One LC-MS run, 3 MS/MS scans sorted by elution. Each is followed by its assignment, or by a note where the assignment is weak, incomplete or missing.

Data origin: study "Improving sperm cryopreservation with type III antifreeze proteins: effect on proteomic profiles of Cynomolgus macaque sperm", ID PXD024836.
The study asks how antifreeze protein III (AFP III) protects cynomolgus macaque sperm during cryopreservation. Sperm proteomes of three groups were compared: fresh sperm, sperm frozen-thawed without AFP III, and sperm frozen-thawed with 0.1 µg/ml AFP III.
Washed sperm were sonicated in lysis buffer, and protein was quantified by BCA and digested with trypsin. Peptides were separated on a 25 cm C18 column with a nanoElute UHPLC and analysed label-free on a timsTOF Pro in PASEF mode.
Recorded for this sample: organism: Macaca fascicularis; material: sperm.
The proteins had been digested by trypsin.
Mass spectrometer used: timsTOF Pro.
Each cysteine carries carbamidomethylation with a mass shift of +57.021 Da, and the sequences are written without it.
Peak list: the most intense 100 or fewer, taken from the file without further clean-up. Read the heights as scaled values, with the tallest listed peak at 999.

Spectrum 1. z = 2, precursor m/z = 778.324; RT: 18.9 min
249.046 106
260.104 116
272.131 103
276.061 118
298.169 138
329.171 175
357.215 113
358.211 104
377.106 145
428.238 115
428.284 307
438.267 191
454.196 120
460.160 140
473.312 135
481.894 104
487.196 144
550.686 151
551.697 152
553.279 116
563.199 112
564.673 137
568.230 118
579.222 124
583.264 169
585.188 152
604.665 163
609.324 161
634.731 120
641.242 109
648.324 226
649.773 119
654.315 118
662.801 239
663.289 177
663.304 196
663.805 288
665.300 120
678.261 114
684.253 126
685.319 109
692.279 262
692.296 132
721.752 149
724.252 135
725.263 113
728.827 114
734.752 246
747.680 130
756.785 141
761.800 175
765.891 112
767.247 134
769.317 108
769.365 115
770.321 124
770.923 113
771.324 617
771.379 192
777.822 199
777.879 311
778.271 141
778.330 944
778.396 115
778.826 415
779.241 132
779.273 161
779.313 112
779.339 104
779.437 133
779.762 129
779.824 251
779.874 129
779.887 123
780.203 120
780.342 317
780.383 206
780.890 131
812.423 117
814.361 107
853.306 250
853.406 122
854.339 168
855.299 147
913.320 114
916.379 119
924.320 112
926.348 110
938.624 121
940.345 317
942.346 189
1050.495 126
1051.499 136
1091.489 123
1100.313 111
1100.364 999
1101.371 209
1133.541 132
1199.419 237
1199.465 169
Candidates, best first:
- ATALVCSEYTCSGH (firm, 99%)
Molecular formula: C63H98N18O24S2
Termini: one end was not made by the enzyme
Fragment ions: 460.160 (y4), 853.306 (y7), 940.345 (y8), 1100.364 (y9), 550.686 (y9^2), 1199.419 (y10), 692.279 (y12^2), 438.267 (b5-18), 685.319 (b7-18), 814.361 (b8-18), 769.317 (parent-18^2), 377.106 (internal-CSE), 1101.371 (y9 13C)

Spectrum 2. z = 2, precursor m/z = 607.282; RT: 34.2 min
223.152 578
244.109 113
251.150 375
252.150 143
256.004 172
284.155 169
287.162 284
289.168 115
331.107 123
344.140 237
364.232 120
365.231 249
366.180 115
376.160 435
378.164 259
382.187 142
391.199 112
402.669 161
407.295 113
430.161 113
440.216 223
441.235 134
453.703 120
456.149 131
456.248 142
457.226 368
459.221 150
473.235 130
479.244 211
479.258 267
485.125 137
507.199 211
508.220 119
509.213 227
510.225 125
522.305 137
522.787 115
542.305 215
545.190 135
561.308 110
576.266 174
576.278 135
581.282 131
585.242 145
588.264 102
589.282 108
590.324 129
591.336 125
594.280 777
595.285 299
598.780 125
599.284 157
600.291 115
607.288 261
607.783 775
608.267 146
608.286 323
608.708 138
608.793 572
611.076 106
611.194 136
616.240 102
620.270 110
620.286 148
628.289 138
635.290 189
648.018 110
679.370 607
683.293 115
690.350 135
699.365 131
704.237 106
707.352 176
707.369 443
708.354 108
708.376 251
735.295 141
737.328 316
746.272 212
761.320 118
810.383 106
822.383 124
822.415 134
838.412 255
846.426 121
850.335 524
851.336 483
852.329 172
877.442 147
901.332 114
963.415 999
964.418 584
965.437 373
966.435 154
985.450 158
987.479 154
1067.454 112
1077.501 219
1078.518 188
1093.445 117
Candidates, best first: no reliable match

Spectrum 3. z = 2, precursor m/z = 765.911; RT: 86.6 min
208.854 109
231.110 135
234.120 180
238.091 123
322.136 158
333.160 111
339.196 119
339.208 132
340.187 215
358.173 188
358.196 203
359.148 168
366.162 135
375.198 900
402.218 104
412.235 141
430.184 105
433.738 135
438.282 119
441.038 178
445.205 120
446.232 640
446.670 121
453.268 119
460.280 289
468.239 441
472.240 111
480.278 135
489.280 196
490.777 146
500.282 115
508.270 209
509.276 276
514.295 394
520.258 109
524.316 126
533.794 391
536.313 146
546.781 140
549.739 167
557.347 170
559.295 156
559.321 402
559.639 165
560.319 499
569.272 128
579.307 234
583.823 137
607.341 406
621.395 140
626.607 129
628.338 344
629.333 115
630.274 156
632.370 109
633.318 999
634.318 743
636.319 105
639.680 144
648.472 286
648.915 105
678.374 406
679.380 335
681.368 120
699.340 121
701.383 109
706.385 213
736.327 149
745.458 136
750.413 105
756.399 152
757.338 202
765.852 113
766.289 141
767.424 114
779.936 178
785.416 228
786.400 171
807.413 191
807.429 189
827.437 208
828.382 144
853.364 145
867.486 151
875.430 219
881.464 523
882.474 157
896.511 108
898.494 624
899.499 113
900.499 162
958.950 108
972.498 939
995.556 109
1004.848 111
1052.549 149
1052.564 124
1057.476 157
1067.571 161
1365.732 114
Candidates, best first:
- LNFLAPELPAVAEF (firm, 99%)
Molecular formula: C74H111N15O20
Termini: one end was not made by the enzyme
Fragment ions: 366.162 (y3), 633.318 (y6), 875.430 (y8), 972.498 (y9), 375.198 (b3), 559.321 (b5), 785.416 (b7), 898.494 (b8), 995.556 (b9), 1365.732 (b13), 358.173 (b3-17), 881.464 (b8-17), 340.187 (internal-PEL), 468.239 (internal-PAVAE), 508.270 (internal-PELPA), 607.341 (internal-PELPAV), 634.318 (y6 13C), 882.474 (b8-17 13C), 899.499 (b8 13C)